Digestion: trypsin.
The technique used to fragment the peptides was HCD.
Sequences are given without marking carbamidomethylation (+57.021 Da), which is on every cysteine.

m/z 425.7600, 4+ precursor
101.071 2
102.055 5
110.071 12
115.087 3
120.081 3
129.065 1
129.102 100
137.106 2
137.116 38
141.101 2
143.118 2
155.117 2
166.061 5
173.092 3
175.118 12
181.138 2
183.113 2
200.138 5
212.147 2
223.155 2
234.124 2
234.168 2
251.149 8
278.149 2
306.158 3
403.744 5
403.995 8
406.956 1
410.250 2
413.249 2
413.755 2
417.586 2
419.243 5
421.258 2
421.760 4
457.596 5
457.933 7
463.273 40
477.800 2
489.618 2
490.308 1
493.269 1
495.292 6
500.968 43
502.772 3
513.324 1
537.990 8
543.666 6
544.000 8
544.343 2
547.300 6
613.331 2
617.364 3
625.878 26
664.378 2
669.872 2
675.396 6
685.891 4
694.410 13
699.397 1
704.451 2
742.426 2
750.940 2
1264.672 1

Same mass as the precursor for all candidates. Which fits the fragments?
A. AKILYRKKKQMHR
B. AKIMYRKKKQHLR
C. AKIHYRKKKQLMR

C, AKIHYRKKKQLMR.

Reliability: high, 99%
Fragment ions: 101.071 [imm. Q]; 110.071 [imm. H]; 175.118 [y1]; 183.113 [b2-NH3]; 200.138 [b2]; 223.155 [internal IH-CO]; 251.149 [internal IH]; 306.158 [y2]; 417.586 [y9³⁺]; 419.243 [y3]; 421.258 [prec-H2O⁴⁺]; 463.273 [y10³⁺]; 500.968 [y11³⁺]; 513.324 [b8²⁺]; 543.666 [y12³⁺]; 544.000 [y12³⁺+i]; 544.343 [y8²⁺]; 547.300 [y4]; 617.364 [y9-NH3²⁺]; 625.878 [y9²⁺]; 675.396 [y5]; 685.891 [y10-NH3²⁺]; 694.410 [y10²⁺]; 742.426 [y11-NH3²⁺]; 750.940 [y11²⁺]